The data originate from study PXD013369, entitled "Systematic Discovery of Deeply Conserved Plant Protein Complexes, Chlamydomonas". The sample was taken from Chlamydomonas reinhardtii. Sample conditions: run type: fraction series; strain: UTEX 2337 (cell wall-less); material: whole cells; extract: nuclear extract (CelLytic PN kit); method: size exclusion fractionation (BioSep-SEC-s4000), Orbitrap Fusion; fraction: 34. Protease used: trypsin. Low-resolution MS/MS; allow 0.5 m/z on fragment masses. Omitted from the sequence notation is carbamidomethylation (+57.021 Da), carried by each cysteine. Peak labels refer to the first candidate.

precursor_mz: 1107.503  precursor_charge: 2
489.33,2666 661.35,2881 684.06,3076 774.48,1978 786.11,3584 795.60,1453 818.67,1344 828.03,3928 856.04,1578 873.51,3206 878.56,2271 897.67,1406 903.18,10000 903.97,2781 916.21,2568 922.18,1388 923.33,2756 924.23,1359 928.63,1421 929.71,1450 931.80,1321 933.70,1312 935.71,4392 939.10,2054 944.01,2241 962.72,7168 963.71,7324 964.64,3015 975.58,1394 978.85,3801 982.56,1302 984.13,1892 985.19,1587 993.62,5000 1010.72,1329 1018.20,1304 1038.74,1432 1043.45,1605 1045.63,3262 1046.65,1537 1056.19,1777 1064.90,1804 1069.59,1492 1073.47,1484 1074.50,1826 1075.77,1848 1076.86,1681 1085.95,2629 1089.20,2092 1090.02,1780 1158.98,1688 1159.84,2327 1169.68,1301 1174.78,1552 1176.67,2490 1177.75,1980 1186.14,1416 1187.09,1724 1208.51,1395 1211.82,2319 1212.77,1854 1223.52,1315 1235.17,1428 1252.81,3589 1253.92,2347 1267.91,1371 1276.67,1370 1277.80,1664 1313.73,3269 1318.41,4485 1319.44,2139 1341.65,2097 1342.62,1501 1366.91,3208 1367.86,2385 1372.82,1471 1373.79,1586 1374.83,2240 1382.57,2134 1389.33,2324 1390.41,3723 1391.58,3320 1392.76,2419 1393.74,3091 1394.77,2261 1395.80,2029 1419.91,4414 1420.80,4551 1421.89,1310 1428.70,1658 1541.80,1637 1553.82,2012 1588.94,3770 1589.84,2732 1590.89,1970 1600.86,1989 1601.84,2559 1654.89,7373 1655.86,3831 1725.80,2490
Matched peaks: 489.33 = y4; 661.35 = y6; 774.48 = y7; 828.03 = y15++; 873.51 = y8; 878.56 = y16++; 944.01 = y17++; 993.62 = y18++; 1045.63 = y10; 1046.65 = y10 M+1; 1169.68 = b10; 1176.67 = y11; 1177.75 = y11 M+1; 1208.51 = b11-H2O; 1313.73 = y12; 1341.65 = b12; 1342.62 = b12 M+1; 1428.70 = y13; 1553.82 = b14; 1654.89 = y15; 1655.86 = y15 M+1; 1725.80 = b16
Top candidate: VEVMTPEDHMGDVIGDLNSR (secure)
Elemental formula: C91H148N26O34S2; Explained intensity: 24%; Bond coverage: 12 of 19; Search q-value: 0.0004; Source protein: Elongation factor G, chloroplastic (CHLRE_02g076250v5, A0A2K3E076); Location: 686-705; Taxon: Chlamydomonas reinhardtii; Neutral mass: 2212.991 Da; Residues whose order the peaks leave open: V1-E2, P6-E7, G11-D12, G15-D16, L17-R20